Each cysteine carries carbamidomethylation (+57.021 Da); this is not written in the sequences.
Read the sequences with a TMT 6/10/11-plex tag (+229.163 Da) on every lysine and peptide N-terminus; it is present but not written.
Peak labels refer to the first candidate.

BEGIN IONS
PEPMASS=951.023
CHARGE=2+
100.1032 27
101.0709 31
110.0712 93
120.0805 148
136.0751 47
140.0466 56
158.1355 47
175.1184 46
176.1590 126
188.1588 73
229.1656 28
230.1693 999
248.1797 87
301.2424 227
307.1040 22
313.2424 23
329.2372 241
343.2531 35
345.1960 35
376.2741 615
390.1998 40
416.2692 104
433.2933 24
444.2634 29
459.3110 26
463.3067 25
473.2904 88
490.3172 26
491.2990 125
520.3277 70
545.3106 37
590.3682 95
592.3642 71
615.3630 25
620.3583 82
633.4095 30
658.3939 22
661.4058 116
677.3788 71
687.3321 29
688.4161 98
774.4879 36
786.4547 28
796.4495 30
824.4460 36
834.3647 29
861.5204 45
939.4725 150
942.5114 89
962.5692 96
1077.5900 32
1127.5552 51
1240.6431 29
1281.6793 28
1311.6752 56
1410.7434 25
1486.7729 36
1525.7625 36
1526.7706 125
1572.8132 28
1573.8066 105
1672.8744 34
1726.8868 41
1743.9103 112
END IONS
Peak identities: cleaved tag at 230.1693; y(1) at 376.2741; b(1) at 329.2372; a(1) at 301.2424; b(7) at 939.4725; Imm-F at 120.0805; y(2) at 491.2990; y(4) at 661.4058; b(2) at 416.2692; y(7) at 962.5692; y(3) at 590.3682; precursor-NH3²⁺ at 942.5114; b(3) at 473.2904; b(4) at 620.3583; b(5) at 677.3788; a(4) at 592.3642; b(11) at 1311.6752; b(9) at 1127.5552; y(6) at 861.5204; b(6) at 824.4460; b(13) at 1525.7625; y(5) at 774.4879; y(8) at 1077.5900; a(6) at 796.4495; b(10) at 1240.6431; y(10) at 1281.6793; y(13) at 1572.8132; b(12) at 1410.7434
Top candidate: VSGFGFDTSLAVDK [99%]
Modifications: only the fixed ones
Theoretical neutral mass: 1900.0348 Da
Explained intensity: 68%
Cleavages seen: 13 of 13
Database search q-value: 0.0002
From protein: Uncharacterized protein (NEMVEDRAFT_v1g130842, A7ST97)
Location: 394-407
Organism: Nematostella vectensis
Order not fixed by the main ion series: none

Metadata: Source organism: Nematostella vectensis. Sample conditions: material: decellularized mesoglea (extracellular matrix). Proteolytic enzyme: trypsin. The measurements were made on Q Exactive.